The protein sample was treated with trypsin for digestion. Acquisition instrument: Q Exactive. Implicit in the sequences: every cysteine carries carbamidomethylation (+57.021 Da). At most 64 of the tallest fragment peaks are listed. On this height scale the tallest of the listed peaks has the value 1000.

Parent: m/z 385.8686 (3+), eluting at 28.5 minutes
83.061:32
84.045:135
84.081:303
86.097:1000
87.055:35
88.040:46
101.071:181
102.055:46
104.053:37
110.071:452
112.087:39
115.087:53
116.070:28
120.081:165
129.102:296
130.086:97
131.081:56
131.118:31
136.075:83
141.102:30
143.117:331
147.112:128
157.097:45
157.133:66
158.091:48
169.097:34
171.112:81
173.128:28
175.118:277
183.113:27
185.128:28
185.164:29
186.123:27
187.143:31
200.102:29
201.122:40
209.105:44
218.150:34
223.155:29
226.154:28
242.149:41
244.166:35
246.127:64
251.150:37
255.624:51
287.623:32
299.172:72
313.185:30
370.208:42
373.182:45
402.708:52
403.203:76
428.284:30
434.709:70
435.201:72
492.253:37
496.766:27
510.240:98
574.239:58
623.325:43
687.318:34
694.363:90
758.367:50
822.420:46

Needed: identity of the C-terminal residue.
That is arginine (R).

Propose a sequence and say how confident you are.
VGIQALHM[+15.9949]DR
Probability correct: 0.99

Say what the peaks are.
{"y1": 175.118, "y4": 574.239, "y4(2+)": 287.623, "y5": 687.318, "y6": 758.367, "b2": 157.097, "y1-NH3": 158.091, "y3-CH4SO": 373.182, "y4-CH4SO": 510.240, "y4-CH4SO(2+)": 255.624, "y5-CH4SO": 623.325, "y6-CH4SO": 694.363, "y7-CH4SO": 822.420, "y7-H2O(2+)": 434.709, "y7-NH3(2+)": 435.201, "a2": 129.102, "internal-GI-CO": 143.117, "internal-AL-CO": 157.133, "internal-GI": 171.112, "internal-AL": 185.128, "internal-QA": 200.102, "internal-LH-CO": 223.155, "internal-IQ": 242.149, "internal-LH": 251.150, "internal-GIQ": 299.172, "internal-IQA": 313.185, "internal-GIQA": 370.208, "Imm-Q-NH3": 84.045, "Imm-L/I": 86.097, "Imm-D": 88.040, "Imm-Q": 101.071, "Imm-M": 104.053, "Imm-H": 110.071, "Imm-R-NH3": 112.087}